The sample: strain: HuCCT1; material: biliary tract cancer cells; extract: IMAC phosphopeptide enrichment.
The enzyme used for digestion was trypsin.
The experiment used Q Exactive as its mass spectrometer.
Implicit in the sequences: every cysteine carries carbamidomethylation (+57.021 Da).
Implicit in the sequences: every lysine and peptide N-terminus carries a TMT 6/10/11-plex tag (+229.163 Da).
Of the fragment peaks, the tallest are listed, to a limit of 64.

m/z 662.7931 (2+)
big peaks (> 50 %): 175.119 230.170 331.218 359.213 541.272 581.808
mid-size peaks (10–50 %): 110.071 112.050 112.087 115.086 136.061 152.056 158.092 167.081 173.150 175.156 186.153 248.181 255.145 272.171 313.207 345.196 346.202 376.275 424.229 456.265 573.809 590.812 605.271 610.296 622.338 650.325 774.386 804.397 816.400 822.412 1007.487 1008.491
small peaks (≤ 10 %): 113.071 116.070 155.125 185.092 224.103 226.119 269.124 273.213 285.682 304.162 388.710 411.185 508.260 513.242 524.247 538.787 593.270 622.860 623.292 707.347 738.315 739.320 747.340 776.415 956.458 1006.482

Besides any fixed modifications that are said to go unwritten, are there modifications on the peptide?
Yes, it is modified: phosphorylation on S4 and oxidation on M7.

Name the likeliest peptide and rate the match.
EPPS[+79.9663]PGM[+15.9949]ER 99%

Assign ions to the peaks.
112.087: imm. R-NH3
158.092: y1-NH3
175.119: y1
230.170: whole tag
304.162: y2
331.218: a1
359.213: b1
456.265: b2
541.272: y5-CH4SO
605.271: y5
622.338: b4-H3PO4
776.415: b6-H3PO4

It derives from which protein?
Ribosomal RNA processing protein 1 homolog A (RRP1, P56182), residues 380 to 388.

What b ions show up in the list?
b1 and b2.